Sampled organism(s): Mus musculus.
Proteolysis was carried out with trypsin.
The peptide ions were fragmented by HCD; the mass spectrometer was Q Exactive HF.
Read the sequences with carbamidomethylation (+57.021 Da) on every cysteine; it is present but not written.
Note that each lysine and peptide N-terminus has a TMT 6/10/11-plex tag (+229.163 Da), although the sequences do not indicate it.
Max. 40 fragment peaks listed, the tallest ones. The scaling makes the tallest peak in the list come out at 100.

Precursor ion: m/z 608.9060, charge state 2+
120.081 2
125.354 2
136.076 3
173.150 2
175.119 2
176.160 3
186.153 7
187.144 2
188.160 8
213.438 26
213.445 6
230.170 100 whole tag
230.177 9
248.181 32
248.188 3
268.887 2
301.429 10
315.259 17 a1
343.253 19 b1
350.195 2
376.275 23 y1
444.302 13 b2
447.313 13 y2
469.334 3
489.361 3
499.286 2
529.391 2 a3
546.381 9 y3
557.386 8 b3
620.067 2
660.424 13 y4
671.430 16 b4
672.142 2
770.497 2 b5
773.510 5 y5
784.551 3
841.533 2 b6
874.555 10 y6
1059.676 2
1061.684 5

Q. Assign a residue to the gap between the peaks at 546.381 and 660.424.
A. The residue mass of asparagine (N) is 114.043, which matches the gap of 114.043.

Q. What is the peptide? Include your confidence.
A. ITLNVAK
Confidence: confident, 99%

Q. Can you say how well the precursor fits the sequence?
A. Theoretical m/z 608.9051; mass error +1.5 ppm.

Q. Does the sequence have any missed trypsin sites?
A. No missed cleavages.

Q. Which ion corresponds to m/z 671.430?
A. m/z 671.430 is b4: the first 4 residues (ITLN), charge 1+.